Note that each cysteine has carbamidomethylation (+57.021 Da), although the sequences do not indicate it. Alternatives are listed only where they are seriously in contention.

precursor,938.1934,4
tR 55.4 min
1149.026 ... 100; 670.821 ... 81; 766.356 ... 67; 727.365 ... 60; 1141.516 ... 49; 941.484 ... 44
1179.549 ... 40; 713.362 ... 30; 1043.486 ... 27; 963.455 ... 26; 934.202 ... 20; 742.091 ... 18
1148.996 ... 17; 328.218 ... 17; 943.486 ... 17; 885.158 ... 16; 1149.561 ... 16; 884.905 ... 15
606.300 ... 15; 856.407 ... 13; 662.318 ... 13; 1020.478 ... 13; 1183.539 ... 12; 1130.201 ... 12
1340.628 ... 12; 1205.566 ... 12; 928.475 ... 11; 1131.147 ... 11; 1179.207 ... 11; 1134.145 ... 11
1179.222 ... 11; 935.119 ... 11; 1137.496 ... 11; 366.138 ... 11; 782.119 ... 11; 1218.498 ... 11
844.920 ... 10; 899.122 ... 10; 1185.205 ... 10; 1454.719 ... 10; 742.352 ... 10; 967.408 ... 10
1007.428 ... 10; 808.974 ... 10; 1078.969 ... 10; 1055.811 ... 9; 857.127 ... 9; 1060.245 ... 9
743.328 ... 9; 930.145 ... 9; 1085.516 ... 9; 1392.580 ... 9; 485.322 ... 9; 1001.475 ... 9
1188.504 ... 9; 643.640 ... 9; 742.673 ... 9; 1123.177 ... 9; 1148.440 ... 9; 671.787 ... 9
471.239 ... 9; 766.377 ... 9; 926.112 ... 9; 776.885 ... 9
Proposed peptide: TILPVFHCDQEIPCNPCSTVCPQELIHIDEK
Probability: 60%
Neutral mass: 3748.744 Da
Fragment ions:
1149.026 ... 100 = y19++; 670.821 ... 81 = b11++; 766.356 ... 67 = y19+++; 727.365 ... 60 = b12++; 1141.516 ... 49 = y28+++; 941.484 ... 44 = ?
1179.549 ... 40 = y29+++ 13C; 713.362 ... 30 = ?; 1043.486 ... 27 = ?; 963.455 ... 26 = y16++; 934.202 ... 20 = ?; 742.091 ... 18 = ?
1148.996 ... 17 = ?; 328.218 ... 17 = b3; 943.486 ... 17 = ?; 885.158 ... 16 = ?; 1149.561 ... 16 = ?; 884.905 ... 15 = ?
606.300 ... 15 = b10++; 856.407 ... 13 = ?; 662.318 ... 13 = b11-NH3++; 1020.478 ... 13 = y17++; 1183.539 ... 12 = ?; 1130.201 ... 12 = ?
1340.628 ... 12 = b11; 1205.566 ... 12 = y20++; 928.475 ... 11 = ?; 1131.147 ... 11 = ?; 1179.207 ... 11 = y29+++; 1134.145 ... 11 = ?
1179.222 ... 11 = ?; 935.119 ... 11 = ?; 1137.496 ... 11 = ?; 366.138 ... 11 = ?; 782.119 ... 11 = ?; 1218.498 ... 11 = ?
844.920 ... 10 = ?; 899.122 ... 10 = ?; 1185.205 ... 10 = ?; 1454.719 ... 10 = ?; 742.352 ... 10 = ?; 967.408 ... 10 = ?
1007.428 ... 10 = ?; 808.974 ... 10 = ?; 1078.969 ... 10 = ?; 1055.811 ... 9 = ?; 857.127 ... 9 = ?; 1060.245 ... 9 = ?
743.328 ... 9 = ?; 930.145 ... 9 = ?; 1085.516 ... 9 = ?; 1392.580 ... 9 = ?; 485.322 ... 9 = ?; 1001.475 ... 9 = ?
1188.504 ... 9 = ?; 643.640 ... 9 = ?; 742.673 ... 9 = ?; 1123.177 ... 9 = ?; 1148.440 ... 9 = ?; 671.787 ... 9 = ?
471.239 ... 9 = ?; 766.377 ... 9 = ?; 926.112 ... 9 = ?; 776.885 ... 9 = ?

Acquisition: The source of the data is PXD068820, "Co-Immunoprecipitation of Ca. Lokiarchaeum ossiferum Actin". Derived from Candidatus Lokiarchaeum ossiferum. The study asks which proteins interact with the archaeal actin homologue (Lokiactin) in the Asgard archaeon Candidatus Lokiarchaeum ossiferum, as part of work on actin-dependent protrusion dynamics and crawling motility. Formaldehyde-crosslinked enrichment cultures were lysed, and Lokiactin complexes were immunoprecipitated with an anti-Lokiactin antibody, with IgG beads as the negative control, in replicate pull-downs. Sample details: material: formaldehyde-crosslinked cell lysate; treatment: IgG beads (control); extract: immunoprecipitation, on-bead digest. Digest: trypsin. Instrument of acquisition: timsTOF HT.